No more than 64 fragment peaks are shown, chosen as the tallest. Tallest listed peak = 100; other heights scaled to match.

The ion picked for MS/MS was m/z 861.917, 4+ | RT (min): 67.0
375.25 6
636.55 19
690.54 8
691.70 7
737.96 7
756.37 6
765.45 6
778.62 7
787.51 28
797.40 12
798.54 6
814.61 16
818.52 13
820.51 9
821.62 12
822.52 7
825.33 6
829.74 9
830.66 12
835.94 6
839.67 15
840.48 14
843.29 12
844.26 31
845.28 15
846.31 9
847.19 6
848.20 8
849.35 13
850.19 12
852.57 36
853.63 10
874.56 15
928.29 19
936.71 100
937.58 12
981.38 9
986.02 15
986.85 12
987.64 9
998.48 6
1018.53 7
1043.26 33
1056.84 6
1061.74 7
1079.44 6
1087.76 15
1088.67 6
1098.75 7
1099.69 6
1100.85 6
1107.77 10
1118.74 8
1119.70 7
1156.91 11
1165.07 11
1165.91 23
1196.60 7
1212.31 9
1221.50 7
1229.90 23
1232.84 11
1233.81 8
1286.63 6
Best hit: M(+15.99)NLLSEGILEDENVDENNQPINSGISVDKNK
Probability correct: 90%
PTMs: oxidation on M1; Molecular formula: C142H234N40O57S; Intensity explained: 34%; Residues the ladder does not order: M1-L3, L4-I8, D15-E16, N17-Q19, P20-I21, N22-I25, S26-K31
Annotated peaks:
- 690.54: y6
- 1061.74: y10
- 636.55: y12++
- 814.61: y15++
- 936.71: y17++
- 986.02: y18++
- 1043.26: y19++
- 1107.77: y20++
- 1165.07: y21++
- 1229.90: y22++
- 375.25: b3
- 874.56: b8
- 1087.76: b19++
- 835.94: b15-H2O++

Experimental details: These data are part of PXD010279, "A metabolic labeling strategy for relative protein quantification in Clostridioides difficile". This one is from Clostridioides difficile 630. The study establishes 15N metabolic labeling for relative protein quantification in Clostridioides difficile 630Δerm. Cytosolic proteomes of cells grown in complex medium (BHI) and two minimal media (CDMM, CDCM), harvested in late exponential and early stationary phase in biological triplicates, were spiked with a 15N-labelled heavy standard and compared with label-free quantification (NSAF, LFQ). The sample: strain: 630Δerm; material: cells; extract: cytosolic protein fraction; medium: brain heart infusion (BHI) complex medium; time: late exponential phase; internal standard: 15N-labelled cells grown on 15N-CDCM. Enzymatic digestion was performed using trypsin. The instrument was LTQ Orbitrap Velos, and the fragmentation method was CID. Fragment masses are of low resolution, good to about 0.5 m/z.